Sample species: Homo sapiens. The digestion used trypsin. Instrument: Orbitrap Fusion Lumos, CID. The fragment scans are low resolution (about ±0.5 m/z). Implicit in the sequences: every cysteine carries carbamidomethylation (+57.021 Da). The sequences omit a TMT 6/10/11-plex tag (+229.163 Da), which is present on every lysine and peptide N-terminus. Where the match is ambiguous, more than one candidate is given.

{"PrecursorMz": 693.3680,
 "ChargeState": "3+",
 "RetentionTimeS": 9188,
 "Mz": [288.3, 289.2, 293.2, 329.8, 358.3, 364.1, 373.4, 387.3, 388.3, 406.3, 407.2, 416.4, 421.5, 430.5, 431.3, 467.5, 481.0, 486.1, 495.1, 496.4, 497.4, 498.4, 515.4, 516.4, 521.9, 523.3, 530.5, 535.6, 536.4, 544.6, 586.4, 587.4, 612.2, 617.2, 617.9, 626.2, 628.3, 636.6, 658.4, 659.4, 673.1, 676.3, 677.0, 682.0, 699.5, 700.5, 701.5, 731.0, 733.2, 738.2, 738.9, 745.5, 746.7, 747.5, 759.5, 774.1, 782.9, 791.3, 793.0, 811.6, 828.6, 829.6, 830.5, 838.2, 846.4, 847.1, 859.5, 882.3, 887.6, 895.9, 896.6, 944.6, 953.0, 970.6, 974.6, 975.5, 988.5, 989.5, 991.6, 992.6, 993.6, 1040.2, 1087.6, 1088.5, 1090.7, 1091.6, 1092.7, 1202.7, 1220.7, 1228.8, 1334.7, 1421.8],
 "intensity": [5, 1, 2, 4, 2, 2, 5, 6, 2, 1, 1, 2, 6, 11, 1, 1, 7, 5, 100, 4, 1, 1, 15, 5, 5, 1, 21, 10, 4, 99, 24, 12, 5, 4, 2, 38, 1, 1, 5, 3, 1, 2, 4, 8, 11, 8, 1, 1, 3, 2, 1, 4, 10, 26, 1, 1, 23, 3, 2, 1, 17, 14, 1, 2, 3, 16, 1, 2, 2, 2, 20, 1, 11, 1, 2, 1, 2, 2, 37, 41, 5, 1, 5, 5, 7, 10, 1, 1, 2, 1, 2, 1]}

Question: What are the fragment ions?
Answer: y2 +LR at 288.3, y3 +V at 387.3, y4 +Q at 515.4, y5 +A at 586.4, y6 +L at 699.5, y7 +E at 828.6, y8 +Y at 991.6, y8++ at 496.4, y9 +V at 1090.7, b4 at 658.4, b4++ at 329.8, b5 +S at 745.5, b5++ at 373.4, b6++ +N at 430.5, b7++ +E at 495.1, b8 +V at 1087.6, b8++ at 544.6, b9++ +Y at 626.2, b11++ +EL at 746.7, y8-NH3 at 974.6, b8-H2O++ or b8-NH3++ at 535.6, y4 13C at 516.4, y5 13C at 587.4, y8-NH3 13C at 975.5

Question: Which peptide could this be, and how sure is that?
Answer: GAHYSNEVYELAQVLR
Chance of being right: 99%

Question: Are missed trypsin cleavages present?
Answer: The peptide contains none.

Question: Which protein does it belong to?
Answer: GTPase IMAP family member 1 (GIMAP1, Q8WWP7), residues 217 to 232.